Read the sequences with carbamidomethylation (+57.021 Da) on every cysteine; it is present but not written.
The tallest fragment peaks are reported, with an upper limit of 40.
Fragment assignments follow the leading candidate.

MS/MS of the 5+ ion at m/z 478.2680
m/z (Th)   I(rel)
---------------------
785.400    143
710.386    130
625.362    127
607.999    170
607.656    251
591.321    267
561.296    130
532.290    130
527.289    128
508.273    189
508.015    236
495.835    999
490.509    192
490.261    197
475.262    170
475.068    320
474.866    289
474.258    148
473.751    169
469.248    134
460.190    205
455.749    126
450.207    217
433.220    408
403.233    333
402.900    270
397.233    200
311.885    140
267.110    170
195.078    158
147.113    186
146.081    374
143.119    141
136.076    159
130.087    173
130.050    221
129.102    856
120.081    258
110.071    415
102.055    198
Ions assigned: 147.113 [y(1) +K], 397.233 [y(7)++], 402.900 [y(11)+++], 591.321 [b(10)++], 532.290 [b(14)+++], 607.656 [b(16)+++ +PE], 129.102 [y(1)-H2O], 130.087 [y(1)-NH3], 474.866 [p-NH3^5], 102.055 [imm E], 110.071 [imm H], 403.233 [y(11)+++ iso1], 475.068 [p-NH3^5 iso1]
Possible peptides: {"(pyro)-QRTQKKAEVEGKDLPEHAVLK": "possible"}
Observed mass: 2386.304 Da

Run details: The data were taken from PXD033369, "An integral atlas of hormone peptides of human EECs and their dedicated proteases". Origin (species): Homo sapiens. Lysates: urea lysis, methanol/chloroform peptide extraction; supernatants acidified. Reduction/alkylation, Oasis HLB SPE. Nano-LC C18 (Poroshell 50 cm), 95 min gradient, Orbitrap Exploris 480 DDA, stepped HCD. Experimental condition: genotype: CPE knockout. The peptides went into the measurement without being digested by a protease. What were the spectra measured on? Orbitrap Exploris 480.